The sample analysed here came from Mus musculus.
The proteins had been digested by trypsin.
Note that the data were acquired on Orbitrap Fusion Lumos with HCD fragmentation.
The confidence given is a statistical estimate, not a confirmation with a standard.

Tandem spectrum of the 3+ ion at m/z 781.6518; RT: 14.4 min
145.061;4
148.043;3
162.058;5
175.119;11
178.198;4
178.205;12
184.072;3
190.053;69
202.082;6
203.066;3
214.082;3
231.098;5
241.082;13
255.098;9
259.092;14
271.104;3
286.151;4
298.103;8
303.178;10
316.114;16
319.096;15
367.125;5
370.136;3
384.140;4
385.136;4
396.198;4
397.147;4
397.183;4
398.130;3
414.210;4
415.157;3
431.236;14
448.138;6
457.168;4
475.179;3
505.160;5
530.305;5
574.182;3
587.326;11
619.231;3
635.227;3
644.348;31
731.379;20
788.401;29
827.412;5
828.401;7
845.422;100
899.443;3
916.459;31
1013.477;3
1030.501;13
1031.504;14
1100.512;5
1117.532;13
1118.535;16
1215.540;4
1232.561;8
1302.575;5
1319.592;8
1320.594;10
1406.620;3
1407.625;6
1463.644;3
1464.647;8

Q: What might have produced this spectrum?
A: [Acetyl]-M[Oxidation]EEGSSGGSGSSDSNAGGSGGVQQR (prob. 0.99)

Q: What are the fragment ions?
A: GS internal (145.061), a1+ (162.058), y1+ (175.119), SN-H2O internal (184.072), b1+ (190.053), SN internal (202.082), SD internal (203.066), EE-CO internal (231.098), EE-H2O internal (241.082), b2-CH4SO+ (255.098), EE internal (259.092), y2-NH3+ (286.151), EEG-H2O internal (298.103), y2+ (303.178), EEG internal (316.114), b2+ (319.096), b3-CH4SO+ (384.140), y3-NH3+ (414.210), y3+ (431.236), b3+ (448.138), b4+ (505.160), y4+ (530.305), b5-H2O+ (574.182), y5+ (587.326), y6+ (644.348), y7+ (731.379), y8+ (788.401), y9-H2O+ (827.412), y9-NH3+ (828.401), y9+ (845.422), y10+ (916.459), y11-NH3+ (1013.477), y11+ (1030.501), y11+ M+1 (1031.504), y12-NH3+ (1100.512), y12+ (1117.532), y12+ M+1 (1118.535), y13-NH3+ (1215.540), y13+ (1232.561), y14-NH3+ (1302.575), y14+ (1319.592), y14+ M+1 (1320.594), y15+ (1406.620), y16+ (1463.644)

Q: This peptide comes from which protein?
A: DEP domain-containing mTOR-interacting protein (Deptor, Q570Y9), residues 1 to 25; number of other genes with the same peptide: 1.

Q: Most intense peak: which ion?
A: The peak at m/z 845.422 is assigned to y9+, which represents the last 9 residues (GGSGGVQQR), charge 1+.